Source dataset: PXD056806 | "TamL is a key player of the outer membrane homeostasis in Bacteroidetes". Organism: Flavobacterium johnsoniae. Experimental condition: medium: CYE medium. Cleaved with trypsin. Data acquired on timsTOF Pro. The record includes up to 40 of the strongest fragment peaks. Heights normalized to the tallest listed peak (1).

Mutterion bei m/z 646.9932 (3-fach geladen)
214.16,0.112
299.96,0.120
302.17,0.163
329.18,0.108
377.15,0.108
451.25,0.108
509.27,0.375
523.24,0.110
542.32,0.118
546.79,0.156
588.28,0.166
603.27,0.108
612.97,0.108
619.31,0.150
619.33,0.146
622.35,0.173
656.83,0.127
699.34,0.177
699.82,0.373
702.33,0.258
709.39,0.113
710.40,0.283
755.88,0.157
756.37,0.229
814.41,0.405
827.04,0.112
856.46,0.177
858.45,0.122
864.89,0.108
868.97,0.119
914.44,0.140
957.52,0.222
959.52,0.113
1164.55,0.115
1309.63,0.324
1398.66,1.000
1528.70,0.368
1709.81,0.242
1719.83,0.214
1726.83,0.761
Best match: LVTDLSFGYQINEHFR
Confidence in the match: fairly high, 90%
Elemental formula: C89H131N23O26
Calculated monoisotopic mass: 1937.9636 Da
Backbone bonds with an ion: 5 of 15
Peak labels: b5+ 542.32, y4+ 588.28, y11++ 699.34, y5+ 702.33, y12++ 755.88, y14-NH3+ 1709.81, y14+ 1726.83